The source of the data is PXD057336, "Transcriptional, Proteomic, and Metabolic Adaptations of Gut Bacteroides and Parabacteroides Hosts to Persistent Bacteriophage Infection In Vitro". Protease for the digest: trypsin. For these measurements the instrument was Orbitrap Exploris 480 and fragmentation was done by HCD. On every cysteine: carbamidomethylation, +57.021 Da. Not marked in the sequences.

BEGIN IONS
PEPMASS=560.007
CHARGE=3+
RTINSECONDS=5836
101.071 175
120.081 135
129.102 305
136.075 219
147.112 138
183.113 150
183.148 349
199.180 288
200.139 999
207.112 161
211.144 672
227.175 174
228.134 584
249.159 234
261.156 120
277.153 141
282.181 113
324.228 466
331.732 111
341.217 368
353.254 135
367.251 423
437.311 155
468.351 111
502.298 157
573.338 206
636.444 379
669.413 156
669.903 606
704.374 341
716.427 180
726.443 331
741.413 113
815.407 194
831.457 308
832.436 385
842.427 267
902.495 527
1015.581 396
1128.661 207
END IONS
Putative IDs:
#1 LLKLPAPIQMALQNK - weak
#2 LLKLPAPIQMAIQNK - weak
Marked peaks (best match): y_1 = 147.112 | y_2 = 261.156 | y_4 = 502.298 | y_5 = 573.338 | y_6 = 704.374 | y_7 = 832.436 | b_2 = 227.175 | b_4 = 468.351 | b_6 = 636.444 | b_7++ = 367.251 | y_1-H2O = 129.102 | y_7-NH3 = 815.407 | a_2 = 199.180 | int(LPA) = 282.181 | Q immonium = 101.071